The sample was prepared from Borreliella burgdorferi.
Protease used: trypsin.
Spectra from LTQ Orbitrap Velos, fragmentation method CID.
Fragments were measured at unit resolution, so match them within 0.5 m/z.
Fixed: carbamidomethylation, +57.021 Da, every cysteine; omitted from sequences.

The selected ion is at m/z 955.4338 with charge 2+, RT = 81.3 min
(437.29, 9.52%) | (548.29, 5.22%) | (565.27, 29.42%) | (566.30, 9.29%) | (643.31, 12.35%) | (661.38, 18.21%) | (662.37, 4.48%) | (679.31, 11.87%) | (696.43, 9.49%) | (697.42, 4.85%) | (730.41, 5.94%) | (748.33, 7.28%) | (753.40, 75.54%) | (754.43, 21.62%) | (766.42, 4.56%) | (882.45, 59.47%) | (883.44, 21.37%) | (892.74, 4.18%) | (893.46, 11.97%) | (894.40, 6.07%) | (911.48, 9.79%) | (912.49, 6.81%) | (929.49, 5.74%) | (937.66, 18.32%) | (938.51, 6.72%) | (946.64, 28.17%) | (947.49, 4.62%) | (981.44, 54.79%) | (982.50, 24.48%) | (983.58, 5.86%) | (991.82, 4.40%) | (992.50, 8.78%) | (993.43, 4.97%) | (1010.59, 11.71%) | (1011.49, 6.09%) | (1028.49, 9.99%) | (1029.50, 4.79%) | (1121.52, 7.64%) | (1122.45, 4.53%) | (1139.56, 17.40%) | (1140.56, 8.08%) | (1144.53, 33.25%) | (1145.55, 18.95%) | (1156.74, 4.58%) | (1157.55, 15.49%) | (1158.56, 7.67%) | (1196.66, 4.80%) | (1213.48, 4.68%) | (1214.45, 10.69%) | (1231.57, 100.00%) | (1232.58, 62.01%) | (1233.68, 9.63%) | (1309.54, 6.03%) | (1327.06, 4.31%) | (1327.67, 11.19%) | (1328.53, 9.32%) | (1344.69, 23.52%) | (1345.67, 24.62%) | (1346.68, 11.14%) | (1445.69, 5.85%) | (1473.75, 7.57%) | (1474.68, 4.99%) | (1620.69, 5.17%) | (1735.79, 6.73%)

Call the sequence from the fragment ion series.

The 2+ precursor ion, m/z 955.4338, has neutral mass 1908.853 Da.

y ions in order from the C-terminus, measured from water plus a proton (19.018):
y? 437.29: +418.27 = an unassigned stretch
y? 565.27: +127.98 = K/Q
y? 696.43: +131.16 = M
y? 753.40: +56.97 = G
y? 882.45: +129.05 = E
y? 981.44: +98.99 = V
y? 1144.53: +163.09 = Y
y? 1231.57: +87.04 = S
y? 1344.69: +113.12 = L/I
Between the last y ion and the whole peptide (MH+): 565.17 = an unassigned stretch

b series, read from the N-terminus, beginning at a proton (1.007):
b? 566.30: +565.29 = an unassigned stretch
b? 679.31: +113.01 = L/I
b? 766.42: +87.11 = S
b? 929.49: +163.07 = Y
b? 1028.49: +99.00 = V
b? 1157.55: +129.06 = E
b? 1345.67: +188.12 = perhaps G + M, or S + T (order unknown)
b? 1473.75: +128.08 = K/Q
b? 1620.69: +146.94 = F
b? 1735.79: +115.10 = D
Delta (MH+ - H2O - last b): 156.06 = R

Putting the steps together: <565.29>LSYVEGM(K/Q)FDR. This is not a full sequence. Read L as L or I.

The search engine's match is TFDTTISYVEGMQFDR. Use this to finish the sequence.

TFDTT weighs 565.238, for the gap of 565.29.
Whole peptide: calculated 1908.856 Da, measured 1908.853.

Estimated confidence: 0.99
Fragment matches: y3 = 437.29, y4 = 565.27, b5 = 566.30, b6-H2O = 661.38, b6 = 679.31, y5 = 696.43, y5 isotope = 697.42, b7-H2O = 748.33, y6 = 753.40, y6 isotope = 754.43, b7 = 766.42, y7 = 882.45, y7 isotope = 883.44, b8-H2O = 911.48, b8-H2O isotope = 912.49, b8 = 929.49, precursor-H2O 2+ = 946.64, y8 = 981.44, y8 isotope = 982.50, b9-H2O = 1010.59, b9 = 1028.49, b9 isotope = 1029.50, b10-H2O = 1139.56, b10-H2O isotope = 1140.56, y9 = 1144.53, y9 isotope = 1145.55, b10 = 1157.55, b10 isotope = 1158.56, b11-H2O = 1196.66, y10-H2O = 1213.48, b11 or y10-NH3 = 1214.45, y10 = 1231.57, y10 isotope = 1232.58, y11-NH3 or b12-H2O = 1327.67, y11 = 1344.69, b12 = 1345.67, b12 isotope = 1346.68, b13 = 1473.75, b13 isotope = 1474.68, b14 = 1620.69, b15 = 1735.79